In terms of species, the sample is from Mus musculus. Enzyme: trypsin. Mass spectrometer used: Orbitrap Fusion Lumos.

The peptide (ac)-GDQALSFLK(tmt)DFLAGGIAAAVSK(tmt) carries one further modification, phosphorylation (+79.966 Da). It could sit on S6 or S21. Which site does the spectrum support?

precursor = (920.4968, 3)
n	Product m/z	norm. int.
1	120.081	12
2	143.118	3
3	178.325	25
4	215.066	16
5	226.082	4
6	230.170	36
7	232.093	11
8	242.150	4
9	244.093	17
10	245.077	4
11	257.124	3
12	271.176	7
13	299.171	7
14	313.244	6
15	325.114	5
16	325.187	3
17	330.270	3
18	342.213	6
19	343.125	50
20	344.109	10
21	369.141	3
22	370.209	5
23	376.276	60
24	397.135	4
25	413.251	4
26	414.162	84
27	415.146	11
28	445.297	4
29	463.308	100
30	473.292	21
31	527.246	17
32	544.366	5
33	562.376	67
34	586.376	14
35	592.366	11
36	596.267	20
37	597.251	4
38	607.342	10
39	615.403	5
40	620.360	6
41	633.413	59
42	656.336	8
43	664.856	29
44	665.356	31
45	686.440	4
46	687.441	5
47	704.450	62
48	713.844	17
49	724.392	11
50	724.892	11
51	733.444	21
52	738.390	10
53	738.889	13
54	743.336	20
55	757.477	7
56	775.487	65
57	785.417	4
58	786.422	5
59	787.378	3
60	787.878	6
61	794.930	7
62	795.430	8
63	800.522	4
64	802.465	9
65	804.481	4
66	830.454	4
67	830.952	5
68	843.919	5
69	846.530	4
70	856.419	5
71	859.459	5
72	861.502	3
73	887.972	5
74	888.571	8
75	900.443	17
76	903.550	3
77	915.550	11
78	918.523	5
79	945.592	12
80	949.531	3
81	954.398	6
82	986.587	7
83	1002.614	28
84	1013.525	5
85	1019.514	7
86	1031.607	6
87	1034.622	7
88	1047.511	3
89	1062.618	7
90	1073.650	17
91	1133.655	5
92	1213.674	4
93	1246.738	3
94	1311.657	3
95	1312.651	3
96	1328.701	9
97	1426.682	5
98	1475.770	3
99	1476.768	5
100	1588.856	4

For y2 at 463.308, y3 at 562.376 and y6 at 775.487, S6 gives a match and placement on S21 gives none. The position is S6, as in (ac)-GDQALS(ph)FLK(tmt)DFLAGGIAAAVSK(tmt).

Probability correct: 0.99
Peak assignments:
120.081,imm(F)
215.066,b2
230.170,intact tag
242.150,LAG internal
244.093,DQ internal
299.171,LAGG internal
325.114,b3-H2O
343.125,b3
376.276,y1
397.135,b4-NH3
414.162,b4
445.297,y2-H2O
463.308,y2
473.292,K(tmt)D internal
527.246,b5
544.366,y3-H2O
562.376,y3
586.376,LK(tmt)D internal
596.267,b6-H3PO4
607.342,b9-H3PO4++
615.403,y4-H2O
620.360,K(tmt)DF internal
633.413,y4
656.336,b9++
664.856,b10-H3PO4++
665.356,b10-H3PO4++ M+1
686.440,y5-H2O
704.450,y5
713.844,b10++
733.444,FLK(tmt)D internal
738.390,b11-H3PO4++
738.889,b11-H3PO4++ M+1
743.336,b7-H3PO4
757.477,y6-H2O
775.487,y6
785.417,S(ph)FLK(tmt) internal
787.378,b11++
787.878,b11++ M+1
794.930,b12-H3PO4++
795.430,b12-H3PO4++ M+1
830.454,b13-H3PO4++
830.952,b13-H3PO4++ M+1
843.919,b12++
856.419,b8-H3PO4
888.571,y7
903.550,y14++
945.592,y8
954.398,b8
1002.614,y9
1019.514,b17-H2O++
1073.650,y10
1213.674,b9-H3PO4
1311.657,b9
1312.651,b9 M+1
1328.701,b10-H3PO4
1426.682,b10
1475.770,b11-H3PO4
1476.768,b11-H3PO4 M+1
1588.856,b12-H3PO4